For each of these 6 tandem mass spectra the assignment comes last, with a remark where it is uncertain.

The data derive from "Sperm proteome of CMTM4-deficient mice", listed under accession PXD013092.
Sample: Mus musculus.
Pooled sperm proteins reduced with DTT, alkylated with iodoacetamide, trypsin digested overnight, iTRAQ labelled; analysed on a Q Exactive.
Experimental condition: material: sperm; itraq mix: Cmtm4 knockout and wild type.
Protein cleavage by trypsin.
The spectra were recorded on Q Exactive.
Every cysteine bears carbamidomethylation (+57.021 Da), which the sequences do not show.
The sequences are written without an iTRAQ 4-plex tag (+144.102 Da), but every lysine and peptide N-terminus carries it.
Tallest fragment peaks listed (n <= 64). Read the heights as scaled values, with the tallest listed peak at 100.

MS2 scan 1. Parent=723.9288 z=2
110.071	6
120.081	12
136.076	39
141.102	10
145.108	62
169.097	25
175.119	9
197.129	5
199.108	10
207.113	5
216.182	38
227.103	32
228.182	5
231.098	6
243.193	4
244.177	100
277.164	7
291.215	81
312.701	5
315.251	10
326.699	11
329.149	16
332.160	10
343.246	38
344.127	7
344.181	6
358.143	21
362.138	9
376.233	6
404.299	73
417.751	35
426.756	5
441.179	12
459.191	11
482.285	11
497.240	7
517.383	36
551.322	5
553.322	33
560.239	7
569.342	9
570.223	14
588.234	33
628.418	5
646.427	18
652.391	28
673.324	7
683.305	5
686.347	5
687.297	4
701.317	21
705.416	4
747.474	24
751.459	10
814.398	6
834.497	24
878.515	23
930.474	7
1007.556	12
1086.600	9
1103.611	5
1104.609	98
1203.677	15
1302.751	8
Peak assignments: cleaved tag = 145.108, int. VP = 197.129, int. PE-CO = 199.108, a1 = 216.182, int. PE = 227.103, int. TE = 231.098, b1 = 244.177, y1 = 291.215, a2 = 315.251, b2 = 343.246, int. EMT-H2O = 344.127, int. TEI = 344.181, int. PEM = 358.143, int. EMT = 362.138, y2 = 404.299, int. PEMT = 459.191, y3 = 517.383, b4 = 569.342, int. PEMTE = 588.234, y4-H2O = 628.418, y4 = 646.427, int. PEMTEI = 701.317, y5 = 747.474, y6 = 878.515, b7 = 930.474, y7 = 1007.556, y8-H2O = 1086.600, y8 = 1104.609, y9 = 1203.677
Best hit: VVPEMTEILK (very strong, 99%)
Chemical formula: C60[13C]6H115N13[15N]2O18S; Matched intensity: 67%; Bonds covered: 9 of 9; Taxon: Mus musculus; Precursor neutral mass: 1445.843 Da

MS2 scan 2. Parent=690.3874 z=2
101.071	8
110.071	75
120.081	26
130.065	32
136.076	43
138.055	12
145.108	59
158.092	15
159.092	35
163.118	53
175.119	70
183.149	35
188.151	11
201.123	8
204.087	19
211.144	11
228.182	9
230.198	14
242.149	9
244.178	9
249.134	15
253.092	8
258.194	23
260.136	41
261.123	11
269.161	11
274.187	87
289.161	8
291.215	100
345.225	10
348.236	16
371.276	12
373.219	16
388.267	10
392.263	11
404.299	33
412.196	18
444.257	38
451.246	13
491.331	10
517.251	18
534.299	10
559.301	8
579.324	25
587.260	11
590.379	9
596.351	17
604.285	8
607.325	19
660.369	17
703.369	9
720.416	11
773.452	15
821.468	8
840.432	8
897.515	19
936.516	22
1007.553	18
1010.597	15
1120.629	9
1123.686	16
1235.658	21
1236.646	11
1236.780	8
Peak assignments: Y immonium = 136.076, cleaved tag = 145.108, y1-NH3 = 158.092, y1 = 175.119, b1 = 260.136, y2 = 274.187, a2 = 345.225, b2 = 373.219, b3 = 444.257, a4 = 579.324, b4 = 607.325, y6 = 660.369, y7 = 773.452, y8 = 936.516, y9 = 1007.553, y10 = 1120.629
Best hit: DIAYLGITDVR (very strong, 99%)
Chemical formula: C59[13C]3H102N15[15N]O19; Matched intensity: 37%; Bonds covered: 7 of 10; Taxon: Mus musculus; Precursor neutral mass: 1378.760 Da

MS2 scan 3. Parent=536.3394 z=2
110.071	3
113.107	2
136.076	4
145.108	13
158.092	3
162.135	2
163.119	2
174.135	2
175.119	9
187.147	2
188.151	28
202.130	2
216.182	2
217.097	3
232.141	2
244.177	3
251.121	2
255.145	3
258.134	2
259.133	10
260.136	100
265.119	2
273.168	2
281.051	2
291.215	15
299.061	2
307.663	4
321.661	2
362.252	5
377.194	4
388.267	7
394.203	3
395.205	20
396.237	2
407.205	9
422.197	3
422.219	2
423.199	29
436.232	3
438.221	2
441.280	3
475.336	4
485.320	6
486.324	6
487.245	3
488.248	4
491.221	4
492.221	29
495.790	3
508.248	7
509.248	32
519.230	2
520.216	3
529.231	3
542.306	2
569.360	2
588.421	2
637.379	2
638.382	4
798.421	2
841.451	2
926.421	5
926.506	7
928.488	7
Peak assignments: H immonium = 110.071, cleaved tag = 145.108, y1 = 291.215, y2 = 362.252, y3 = 475.336, y4 = 588.421
Best hit: TTHLIAK (weak, 60%) / TTHLLAK (very weak, 25%)
Precursor neutral mass: 1070.664 Da

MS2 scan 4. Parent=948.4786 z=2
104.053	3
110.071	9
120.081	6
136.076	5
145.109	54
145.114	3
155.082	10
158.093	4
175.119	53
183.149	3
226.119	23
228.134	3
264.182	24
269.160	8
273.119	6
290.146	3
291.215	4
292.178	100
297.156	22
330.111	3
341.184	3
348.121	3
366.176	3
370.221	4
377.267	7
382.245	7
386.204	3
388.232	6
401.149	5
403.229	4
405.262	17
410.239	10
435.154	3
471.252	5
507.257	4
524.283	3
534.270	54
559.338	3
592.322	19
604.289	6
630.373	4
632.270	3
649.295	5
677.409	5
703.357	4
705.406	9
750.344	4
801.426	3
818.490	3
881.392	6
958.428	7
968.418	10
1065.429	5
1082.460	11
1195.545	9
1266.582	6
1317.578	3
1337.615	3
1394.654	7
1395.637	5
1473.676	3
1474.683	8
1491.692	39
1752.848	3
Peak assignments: M immonium = 104.053, F immonium = 120.081, cleaved tag = 145.109, int. PG = 155.082, y1-NH3 = 158.093, y1 = 175.119, int. PGA = 226.119, int. LN = 228.134, a1 = 264.182, y2-NH3 = 273.119, y2 = 290.146, b1 = 292.178, int. PGAA = 297.156, int. MTD-H2O = 330.111, int. MTD = 348.121, a2 = 377.267, y3-NH3 = 386.204, y3 = 403.229, b2 = 405.262, int. PGAAL = 410.239, int. SMTD = 435.154, int. PGAALN = 524.283, y4 = 534.270, b4 = 559.338, b5 = 630.373, y5-NH3 = 632.270, y5 = 649.295, y6 = 750.344, y7 = 881.392, y8 = 968.418, y9-NH3 = 1065.429, y9 = 1082.460, y10 = 1195.545, y11 = 1266.582, y12 = 1337.615, y14-H2O = 1473.676, y14 = 1491.692
Best hit: FIPGAALNSMTDMLDR (very strong, 99%)
Chemical formula: C79[13C]3H134N21[15N]O25S2; Matched intensity: 78%; Bonds covered: 14 of 15; Taxon: Mus musculus; Precursor neutral mass: 1894.943 Da

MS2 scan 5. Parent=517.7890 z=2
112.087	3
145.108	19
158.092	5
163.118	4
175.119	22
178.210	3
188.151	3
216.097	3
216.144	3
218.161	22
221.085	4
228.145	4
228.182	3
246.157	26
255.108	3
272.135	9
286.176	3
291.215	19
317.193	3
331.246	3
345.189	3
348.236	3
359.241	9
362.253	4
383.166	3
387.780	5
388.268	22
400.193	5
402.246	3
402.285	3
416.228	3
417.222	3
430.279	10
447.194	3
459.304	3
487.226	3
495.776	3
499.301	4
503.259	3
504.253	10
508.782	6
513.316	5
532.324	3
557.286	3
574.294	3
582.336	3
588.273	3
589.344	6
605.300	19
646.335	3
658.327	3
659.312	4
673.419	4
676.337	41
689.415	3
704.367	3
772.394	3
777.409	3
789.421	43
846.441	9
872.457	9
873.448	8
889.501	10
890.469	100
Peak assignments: R-NH3 immonium = 112.087, cleaved tag = 145.108, y1-NH3 = 158.092, y1 = 175.119, int. SQ = 216.097, a1 = 218.161, b1 = 246.157, y2-NH3 = 272.135, int. IAT = 286.176, a2 = 331.246, b2 = 359.241, y3-NH3 = 400.193, a3 = 402.285, y3 = 417.222, b3 = 430.279, y4-NH3 = 487.226, y4 = 504.253, precursor-H2O²⁺ = 508.782, b4-H2O = 513.316, y5-NH3 = 588.273, y5 = 605.300, y6-H2O = 658.327, y6-NH3 = 659.312, y6 = 676.337, y7-NH3 = 772.394, y7 = 789.421
Best hit: TIATSQNR (very strong, 99%)
Chemical formula: C39[13C]3H75N14[15N]O15; Matched intensity: 50%; Bonds covered: 6 of 7; Taxon: Mus musculus; Precursor neutral mass: 1033.563 Da

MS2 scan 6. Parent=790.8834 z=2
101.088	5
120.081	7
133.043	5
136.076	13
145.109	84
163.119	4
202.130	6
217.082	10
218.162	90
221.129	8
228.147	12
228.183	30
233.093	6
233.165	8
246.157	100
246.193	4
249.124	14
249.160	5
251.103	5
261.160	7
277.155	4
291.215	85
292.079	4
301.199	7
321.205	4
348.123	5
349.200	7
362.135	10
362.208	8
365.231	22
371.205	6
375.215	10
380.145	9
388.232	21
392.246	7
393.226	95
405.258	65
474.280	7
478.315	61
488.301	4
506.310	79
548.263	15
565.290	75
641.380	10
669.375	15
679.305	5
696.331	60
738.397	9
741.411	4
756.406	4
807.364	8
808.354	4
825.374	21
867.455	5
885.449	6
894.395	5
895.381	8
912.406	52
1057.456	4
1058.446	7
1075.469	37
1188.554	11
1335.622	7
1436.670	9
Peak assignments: F immonium = 120.081, C(cam) immonium = 133.043, Y immonium = 136.076, cleaved tag = 145.109, int. SE = 217.082, a1 = 218.162, int. YS-H2O = 233.093, int. FL-CO = 233.165, b1 = 246.157, int. LY-CO = 249.160, int. YS = 251.103, int. FL = 261.160, int. LY = 277.155, y1 = 291.215, int. MC = 292.079, int. SEM = 348.123, int. YSE-H2O = 362.135, a2 = 365.231, b2-H2O = 375.215, int. YSE = 380.145, y2-NH3 = 388.232, b2 = 393.226, y2 = 405.258, a3 = 478.315, b3-H2O = 488.301, b3 = 506.310, y3-NH3 = 548.263, y3 = 565.290, a4 = 641.380, b4 = 669.375, y4-NH3 = 679.305, y4 = 696.331, b5-H2O = 738.397, b5 = 756.406, y5-H2O = 807.364, y5-NH3 = 808.354, y5 = 825.374, b6 = 885.449, y6-H2O = 894.395, y6-NH3 = 895.381, y6 = 912.406, y7-H2O = 1057.456, y7-NH3 = 1058.446, y7 = 1075.469, y8 = 1188.554, y9 = 1335.622
Best hit: TFLYSEMCNK (very strong, 99%)
Chemical formula: C64[13C]6H109N15[15N]2O20S2; Matched intensity: 89%; Bonds covered: 9 of 9; Taxon: Mus musculus; Precursor neutral mass: 1579.752 Da